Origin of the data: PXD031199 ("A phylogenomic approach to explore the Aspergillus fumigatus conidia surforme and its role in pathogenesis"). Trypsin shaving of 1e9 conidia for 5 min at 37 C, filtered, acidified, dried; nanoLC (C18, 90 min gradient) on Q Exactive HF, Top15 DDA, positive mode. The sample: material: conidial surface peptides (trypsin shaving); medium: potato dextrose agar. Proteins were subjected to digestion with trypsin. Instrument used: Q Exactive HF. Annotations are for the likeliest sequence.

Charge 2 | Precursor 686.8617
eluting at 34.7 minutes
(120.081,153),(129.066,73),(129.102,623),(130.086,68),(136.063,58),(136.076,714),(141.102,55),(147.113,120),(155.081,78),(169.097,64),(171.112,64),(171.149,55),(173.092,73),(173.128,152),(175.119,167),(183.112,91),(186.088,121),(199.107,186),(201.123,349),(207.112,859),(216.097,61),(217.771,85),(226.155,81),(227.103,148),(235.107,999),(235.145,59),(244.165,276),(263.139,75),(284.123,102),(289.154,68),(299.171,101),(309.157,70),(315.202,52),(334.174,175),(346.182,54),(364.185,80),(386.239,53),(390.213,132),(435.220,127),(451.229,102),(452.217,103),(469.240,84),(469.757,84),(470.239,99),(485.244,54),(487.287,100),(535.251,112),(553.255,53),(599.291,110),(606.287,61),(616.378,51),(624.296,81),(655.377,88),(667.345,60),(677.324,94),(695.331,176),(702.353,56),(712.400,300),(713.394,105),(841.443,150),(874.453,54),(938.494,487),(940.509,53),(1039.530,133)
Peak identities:
- y(1) +K, 147.11
- y(2) +P, 244.17
- y(3) +A, 315.20
- y(4) +A, 386.24
- y(5) +T, 487.29
- y(7) +PA, 655.38
- y(8) +G, 712.40
- y(9) +E, 841.44
- y(10) +P, 938.49
- b(2) +AY, 235.11
- b(3) +V, 334.17
- b(4) +T, 435.22
- y(1)-H2O, 129.10
- y(1)-NH3, 130.09
- y(2)-H2O, 226.16
- a(2), 207.11
- int. PA-CO, 141.10
- int. GP, 155.08
- int. PA, 169.10
- int. TP-CO, 171.11
- int. AT, 173.09
- int. VT-CO, 173.13
- int. VT-H2O, 183.11
- int. TP, 199.11
- int. VT, 201.12
- int. PE, 227.10
- int. YV-CO, 235.15
- int. YV, 263.14
- int. PEG, 284.12
- int. YVT, 364.19
- int. PEGPA, 452.22
- immonium Y, 136.08
Hits:
1. AYVTPEGPATAAPK | almost certain
Modified residues: none
Explained intensity: 71%
Backbone bonds with an ion: 11 of 13
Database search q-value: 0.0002
Measured neutral mass: 1371.709 Da
Stretches of unproven order: A1-Y2, P8-A9